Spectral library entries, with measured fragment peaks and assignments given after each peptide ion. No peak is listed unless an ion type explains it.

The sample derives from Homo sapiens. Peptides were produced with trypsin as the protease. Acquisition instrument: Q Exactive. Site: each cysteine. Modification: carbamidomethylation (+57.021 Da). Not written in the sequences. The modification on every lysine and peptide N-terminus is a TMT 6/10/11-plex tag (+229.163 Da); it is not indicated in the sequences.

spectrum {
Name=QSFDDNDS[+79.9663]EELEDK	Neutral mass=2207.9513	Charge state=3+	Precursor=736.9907
#ProductMz|Height|label
120.080|26.9|imm F
230.169|70.4|tag ion
330.233|10.1|a1
358.227|36.4|b1
376.274|100.0|y1
427.250|8.6|b2-H2O
445.259|24.6|b2
491.301|59.8|y2
564.332|7.9|a3
592.328|17.6|b3
602.335|17.8|y3-H2O
620.343|58.7|y3
707.352|33.9|b4
733.424|30.6|y4
822.379|44.3|b5
936.424|17.2|b6
1051.450|8.1|b7
1120.477|8.1|b8-H3PO4
}
Probability correct: 99%